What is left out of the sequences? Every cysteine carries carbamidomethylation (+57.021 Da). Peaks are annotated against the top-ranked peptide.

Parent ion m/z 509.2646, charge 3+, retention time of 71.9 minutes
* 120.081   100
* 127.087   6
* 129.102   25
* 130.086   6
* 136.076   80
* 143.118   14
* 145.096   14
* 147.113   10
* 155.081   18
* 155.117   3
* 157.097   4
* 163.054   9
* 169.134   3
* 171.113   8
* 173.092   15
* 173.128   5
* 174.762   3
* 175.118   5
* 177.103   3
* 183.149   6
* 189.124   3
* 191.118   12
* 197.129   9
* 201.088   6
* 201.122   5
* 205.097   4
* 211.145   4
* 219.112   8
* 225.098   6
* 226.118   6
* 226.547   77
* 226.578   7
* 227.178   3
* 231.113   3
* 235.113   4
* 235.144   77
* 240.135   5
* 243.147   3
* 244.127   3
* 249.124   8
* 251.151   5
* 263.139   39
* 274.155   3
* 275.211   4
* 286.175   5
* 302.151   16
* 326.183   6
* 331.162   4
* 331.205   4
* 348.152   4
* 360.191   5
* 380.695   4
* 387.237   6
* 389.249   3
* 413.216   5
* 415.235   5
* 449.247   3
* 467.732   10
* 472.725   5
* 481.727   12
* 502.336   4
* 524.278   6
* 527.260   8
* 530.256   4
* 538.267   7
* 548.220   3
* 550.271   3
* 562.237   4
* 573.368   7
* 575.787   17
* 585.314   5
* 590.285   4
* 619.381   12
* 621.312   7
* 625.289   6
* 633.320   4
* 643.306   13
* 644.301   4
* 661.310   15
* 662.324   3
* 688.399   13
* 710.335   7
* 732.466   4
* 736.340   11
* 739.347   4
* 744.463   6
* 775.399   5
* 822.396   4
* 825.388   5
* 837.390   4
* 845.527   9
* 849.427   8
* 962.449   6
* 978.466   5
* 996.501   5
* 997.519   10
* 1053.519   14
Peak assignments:
y2 189.124
y3 326.183
y4 413.216
y5 550.271
y6 621.312
y7 736.340
y8 849.427
y9 996.501
y10 1053.519
y10(2+) 527.260
y11(2+) 575.787
b2 263.139
y2-H2O 171.113
y6-H2O(2+) 302.151
a2 235.144
int(PG-CO) 127.087
int(PG) 155.081
int(GF-CO) 177.103
int(LP-CO) 183.149
int(GF) 205.097
int(LP) 211.145
int(HS) 225.098
int(HI) 251.151
int(LPGF) 415.235
imm(F) 120.081
imm(Y) 136.076
Match: YVLPGFIDAHSHIG - 99%
Calculated monoisotopic mass: 1524.7725 Da | Error: -0.4 ppm | Intensity explained: 47% | Bond coverage: 11 of 13 | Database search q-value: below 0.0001 | Protein match: Amidohydrolase, imidazolonepropionase (Ferpe_0662, H9UB97) | Neutral mass: 1524.772 Da | Residues whose order the peaks leave open: Y1-V2, I13-G14

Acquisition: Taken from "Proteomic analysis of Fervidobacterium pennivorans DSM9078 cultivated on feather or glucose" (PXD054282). Sample source (organism): Fervidobacterium pennivorans DSM 9078. The study asks which enzymes the thermophilic anaerobe Fervidobacterium pennivorans DSM 9078 uses to degrade chicken feather keratin. Cells were grown with feather or glucose as the sole carbon source, and both the cellular proteome and the exoproteome were analysed by label-free shotgun proteomics. Experimental condition: strain: DSM 9078; genome: CP003260. Digestion: trypsin. Data were collected on Orbitrap Exploris 480.